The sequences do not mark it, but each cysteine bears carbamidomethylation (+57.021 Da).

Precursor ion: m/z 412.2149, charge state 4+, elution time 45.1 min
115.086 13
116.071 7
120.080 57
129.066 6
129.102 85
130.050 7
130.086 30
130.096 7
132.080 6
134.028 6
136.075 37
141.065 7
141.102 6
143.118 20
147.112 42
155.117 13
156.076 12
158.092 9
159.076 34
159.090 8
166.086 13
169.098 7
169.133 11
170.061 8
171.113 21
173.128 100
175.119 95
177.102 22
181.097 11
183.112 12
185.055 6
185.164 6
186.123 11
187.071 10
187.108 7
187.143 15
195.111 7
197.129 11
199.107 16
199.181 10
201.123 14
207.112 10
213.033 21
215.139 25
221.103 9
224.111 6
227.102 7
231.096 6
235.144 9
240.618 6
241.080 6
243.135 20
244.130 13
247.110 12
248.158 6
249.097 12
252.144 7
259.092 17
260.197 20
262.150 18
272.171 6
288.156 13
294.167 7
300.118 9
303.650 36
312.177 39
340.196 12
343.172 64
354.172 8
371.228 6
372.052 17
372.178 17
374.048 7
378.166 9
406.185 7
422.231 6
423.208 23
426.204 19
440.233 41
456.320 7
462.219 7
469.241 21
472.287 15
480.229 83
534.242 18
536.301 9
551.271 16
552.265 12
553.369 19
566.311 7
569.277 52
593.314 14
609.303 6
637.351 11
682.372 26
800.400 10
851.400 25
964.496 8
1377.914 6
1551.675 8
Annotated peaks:
- y1-NH3, 158.092
- y1, 175.119
- b4^2, 240.618
- b5-H2O^2, 288.156
- y2-H2O, 294.167
- y2, 312.177
- b3, 343.172
- internal LEE, 372.178
- y3-NH3, 423.208
- b7^2, 426.204
- y3, 440.233
- b4-H2O, 462.219
- b4, 480.229
- y4-H2O, 551.271
- y4, 569.277
- b5, 593.314
- b7, 851.400
- b8, 964.496
Hits:
1) RADHLEELLEQHR - 99%
Modifications: none
Molecular formula: C69H112N24O23
Error: -1.7 ppm
Matched intensity: 30%
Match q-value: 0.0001
Residues the ladder does not order: R1-D3

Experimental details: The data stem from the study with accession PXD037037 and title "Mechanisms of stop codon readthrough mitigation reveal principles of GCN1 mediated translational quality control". Species listed for the study: Caenorhabditis elegans and Homo sapiens. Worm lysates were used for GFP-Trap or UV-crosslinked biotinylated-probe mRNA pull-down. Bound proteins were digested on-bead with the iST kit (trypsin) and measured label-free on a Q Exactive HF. The digest was prepared with trypsin. The instrument was Q Exactive HF, and the fragmentation method was HCD.